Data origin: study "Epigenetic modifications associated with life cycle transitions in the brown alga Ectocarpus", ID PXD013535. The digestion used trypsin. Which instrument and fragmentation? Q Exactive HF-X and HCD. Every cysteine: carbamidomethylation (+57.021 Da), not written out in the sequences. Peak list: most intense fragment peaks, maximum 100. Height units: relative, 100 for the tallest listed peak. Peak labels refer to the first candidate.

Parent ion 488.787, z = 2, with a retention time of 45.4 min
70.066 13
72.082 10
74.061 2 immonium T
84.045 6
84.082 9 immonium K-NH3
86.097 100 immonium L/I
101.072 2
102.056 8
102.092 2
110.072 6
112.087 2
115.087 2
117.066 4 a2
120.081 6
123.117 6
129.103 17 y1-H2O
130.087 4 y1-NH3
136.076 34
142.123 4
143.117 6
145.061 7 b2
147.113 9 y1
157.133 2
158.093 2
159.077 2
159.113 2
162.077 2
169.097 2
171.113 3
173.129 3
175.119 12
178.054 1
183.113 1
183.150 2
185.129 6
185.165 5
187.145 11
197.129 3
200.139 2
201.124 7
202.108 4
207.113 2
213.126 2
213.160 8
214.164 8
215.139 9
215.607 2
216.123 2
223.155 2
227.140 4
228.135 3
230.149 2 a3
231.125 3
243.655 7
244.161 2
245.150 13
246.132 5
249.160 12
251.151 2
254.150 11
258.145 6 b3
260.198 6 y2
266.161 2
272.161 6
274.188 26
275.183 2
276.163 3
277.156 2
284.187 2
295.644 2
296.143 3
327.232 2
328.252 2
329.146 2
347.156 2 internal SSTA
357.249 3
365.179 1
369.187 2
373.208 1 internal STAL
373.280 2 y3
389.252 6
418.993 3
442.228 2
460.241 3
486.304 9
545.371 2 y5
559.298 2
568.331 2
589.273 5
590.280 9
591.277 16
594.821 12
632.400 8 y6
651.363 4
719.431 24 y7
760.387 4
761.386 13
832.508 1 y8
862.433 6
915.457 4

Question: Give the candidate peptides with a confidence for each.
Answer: SGLSSTALLK
Reliability: 99%
Lower-ranked matches: none close